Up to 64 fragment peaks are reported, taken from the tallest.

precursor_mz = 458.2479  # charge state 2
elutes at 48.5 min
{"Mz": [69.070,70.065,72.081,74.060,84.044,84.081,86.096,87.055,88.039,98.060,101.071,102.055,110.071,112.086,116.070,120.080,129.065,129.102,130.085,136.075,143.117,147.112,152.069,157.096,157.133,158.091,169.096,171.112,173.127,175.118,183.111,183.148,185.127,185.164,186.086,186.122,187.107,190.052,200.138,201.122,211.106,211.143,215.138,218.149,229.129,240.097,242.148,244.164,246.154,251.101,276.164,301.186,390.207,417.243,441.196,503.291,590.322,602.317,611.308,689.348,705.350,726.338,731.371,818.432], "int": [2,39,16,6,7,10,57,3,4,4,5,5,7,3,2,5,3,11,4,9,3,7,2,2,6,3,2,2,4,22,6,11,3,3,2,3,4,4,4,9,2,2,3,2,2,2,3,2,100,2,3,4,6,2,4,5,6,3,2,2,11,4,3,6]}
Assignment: PLDSLNTR
P(correct): 0.99
Next best: none
Mods: none
Monoisotopic mass: 914.4821 Da
Precursor error: -1.0 ppm
Matched intensity: 38%
Cleavages seen: 7 of 7
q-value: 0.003
Cleavage: one end was not made by the enzyme
Order not fixed by the main ion series: none
Identified fragments:
175.118	y1
276.164	y2
390.207	y3
503.291	y4
590.322	y5
705.350	y6
818.432	y7
211.143	b2
158.091	y1-NH3
183.148	a2
70.065	Imm-P
74.060	Imm-T
86.096	Imm-L/I
87.055	Imm-N
88.039	Imm-D
112.086	Imm-R-NH3

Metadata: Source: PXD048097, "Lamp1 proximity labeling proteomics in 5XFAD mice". In terms of species, the sample is from Mus musculus. Sample details: treatment: proximity labeling with Lamp1 bait. The sample was digested using trypsin. Acquired on Q Exactive with HCD.